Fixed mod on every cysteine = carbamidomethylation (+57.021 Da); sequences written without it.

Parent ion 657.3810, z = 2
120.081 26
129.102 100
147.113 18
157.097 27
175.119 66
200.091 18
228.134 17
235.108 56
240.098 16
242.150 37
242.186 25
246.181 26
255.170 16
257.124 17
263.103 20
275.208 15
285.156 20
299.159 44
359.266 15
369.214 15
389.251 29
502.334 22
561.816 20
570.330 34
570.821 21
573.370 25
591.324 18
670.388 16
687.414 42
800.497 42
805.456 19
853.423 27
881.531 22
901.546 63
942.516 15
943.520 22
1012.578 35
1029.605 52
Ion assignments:
147.113,y1
275.208,y2
389.251,y3
502.334,y4
573.370,y5
687.414,y6
800.497,y7
901.546,y8
1029.605,y9
157.097,b1
285.156,b2
670.388,y6-NH3
1012.578,y9-NH3
570.330,y10-H2O²⁺
570.821,y10-NH3²⁺
129.102,a1
228.134,internal LN
257.124,internal QQ
Suggested sequence: (+43.01)-LQQTLNALNKK, 99%
Formula: C56H100N18O18
Protein: Ras GTPase-activating-like protein IQGAP2 (IQGAP2, Q13576)
Location: 1421-1431
Protein's organism: Homo sapiens
Precursor neutral mass: 1312.747 Da
Residues whose order the peaks leave open: none

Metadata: Taxonomy: Homo sapiens. Sample details: clinical group: histologically normal; time: adult; material: natural killer cells; extract: basic reversed-phase peptide fractionation; method: basic reversed-phase fractionation, LTQ Orbitrap Elite; fraction: 24. Digestion enzyme: trypsin. Tandem mass spectra were obtained by HCD.